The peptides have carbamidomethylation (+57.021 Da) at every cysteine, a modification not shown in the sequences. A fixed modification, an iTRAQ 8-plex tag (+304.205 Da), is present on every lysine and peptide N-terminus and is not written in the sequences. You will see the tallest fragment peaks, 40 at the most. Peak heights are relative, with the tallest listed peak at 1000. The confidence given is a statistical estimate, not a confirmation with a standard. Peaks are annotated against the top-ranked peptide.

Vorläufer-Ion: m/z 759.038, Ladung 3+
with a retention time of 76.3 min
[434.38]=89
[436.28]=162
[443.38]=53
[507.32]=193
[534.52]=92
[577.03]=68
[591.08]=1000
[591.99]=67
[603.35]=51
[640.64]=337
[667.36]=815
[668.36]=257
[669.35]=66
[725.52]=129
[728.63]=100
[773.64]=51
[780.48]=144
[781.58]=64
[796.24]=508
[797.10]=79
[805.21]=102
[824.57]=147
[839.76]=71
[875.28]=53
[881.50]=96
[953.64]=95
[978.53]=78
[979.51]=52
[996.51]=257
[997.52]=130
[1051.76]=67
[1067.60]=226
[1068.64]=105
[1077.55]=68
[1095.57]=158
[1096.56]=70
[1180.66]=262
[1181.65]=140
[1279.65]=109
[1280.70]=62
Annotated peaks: 434.38 = b1, 436.28 = y3, 507.32 = y4, 534.52 = b6^2+, 591.08 = b7^2+, 640.64 = b8^2+, 667.36 = y5, 668.36 = y5 iso1, 725.52 = b3, 780.48 = y6, 781.58 = y6 iso1, 796.24 = b11-H2O^2+, 805.21 = b11^2+, 824.57 = b4, 881.50 = y7, 953.64 = b5, 978.53 = y8-H2O, 996.51 = y8, 997.52 = y8 iso1, 1067.60 = b6, 1068.64 = b6 iso1, 1077.55 = y9-H2O, 1095.57 = y9, 1096.56 = y9 iso1, 1180.66 = b7, 1181.65 = b7 iso1, 1279.65 = b8, 1280.70 = b8 iso1
Assignment: EYQVENIVDTLCANM[Oxidation]R, probability 99%
PTMs: oxidation on M15; Calculated monoisotopic mass: 2274.0927 Da; Backbone bonds with an ion: 12 of 15; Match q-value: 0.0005; Protein match: Cullin-associated NEDD8-dissociated protein 2 (Cand2, Q9R0L4); Location: 119-134; Residues the ladder does not order: Y2-Q3, N14-R16

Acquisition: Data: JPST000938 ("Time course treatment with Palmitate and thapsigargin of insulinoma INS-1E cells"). The sample originates from Rattus rattus. The sample: material: INS-1E insulinoma cells; strain: INS-1E. The protein sample was treated with trypsin for digestion. Acquired on LTQ Orbitrap Velos with CID. Fragment tolerance: 0.5 m/z.